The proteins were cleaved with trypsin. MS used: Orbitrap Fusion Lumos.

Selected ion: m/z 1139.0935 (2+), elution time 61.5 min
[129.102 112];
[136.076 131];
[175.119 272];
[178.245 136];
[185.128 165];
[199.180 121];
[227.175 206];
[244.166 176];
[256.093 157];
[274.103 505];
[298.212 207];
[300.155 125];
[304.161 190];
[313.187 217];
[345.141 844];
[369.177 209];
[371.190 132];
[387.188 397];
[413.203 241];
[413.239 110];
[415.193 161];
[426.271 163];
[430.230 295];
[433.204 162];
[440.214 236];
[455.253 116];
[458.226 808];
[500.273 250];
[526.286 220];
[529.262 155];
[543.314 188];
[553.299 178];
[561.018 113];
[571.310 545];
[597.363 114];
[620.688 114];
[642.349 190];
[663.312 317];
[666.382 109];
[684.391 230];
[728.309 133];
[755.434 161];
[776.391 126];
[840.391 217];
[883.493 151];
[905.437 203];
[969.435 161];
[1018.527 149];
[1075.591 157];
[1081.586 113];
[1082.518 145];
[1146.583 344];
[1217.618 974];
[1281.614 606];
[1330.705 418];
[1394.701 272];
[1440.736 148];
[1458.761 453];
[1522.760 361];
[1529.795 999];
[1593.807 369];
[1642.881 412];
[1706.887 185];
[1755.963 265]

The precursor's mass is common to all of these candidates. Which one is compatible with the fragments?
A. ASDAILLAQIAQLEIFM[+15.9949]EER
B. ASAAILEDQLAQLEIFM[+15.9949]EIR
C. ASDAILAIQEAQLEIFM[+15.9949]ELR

ASDAILLAQIAQLEIFM[+15.9949]EER, listed as A.

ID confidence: 0.99
Ion assignments: y1 at 175.119; int AI at 185.128; int IL-CO at 199.180; int IL at 227.175; b3-H2O at 256.093; b3 at 274.103; int AIL at 298.212; int DAI at 300.155; y2 at 304.161; int LAQ at 313.187; b4 at 345.141; int QLE at 371.190; int SDAI at 387.188; int DAIL at 413.239; y3-H2O at 415.193; int LLAQ at 426.271; a5 at 430.230; y3 at 433.204; b5-H2O at 440.214; b5 at 458.226; a6 at 543.314; b6-H2O at 553.299; b6 at 571.310; y5-CH4SO at 663.312; b7-H2O at 666.382; b7 at 684.391; b8 at 755.434; y6-CH4SO at 776.391; y6 at 840.391; b9 at 883.493; y7-CH4SO at 905.437; y7 at 969.435; y8-CH4SO at 1018.527; y8 at 1082.518; y9-CH4SO at 1146.583; y10-CH4SO at 1217.618; y10 at 1281.614; y11-CH4SO at 1330.705; y11 at 1394.701; y12-CH4SO at 1458.761; y12 at 1522.760; y13-CH4SO at 1529.795; y13 at 1593.807; y14-CH4SO at 1642.881; y14 at 1706.887; y15-CH4SO at 1755.963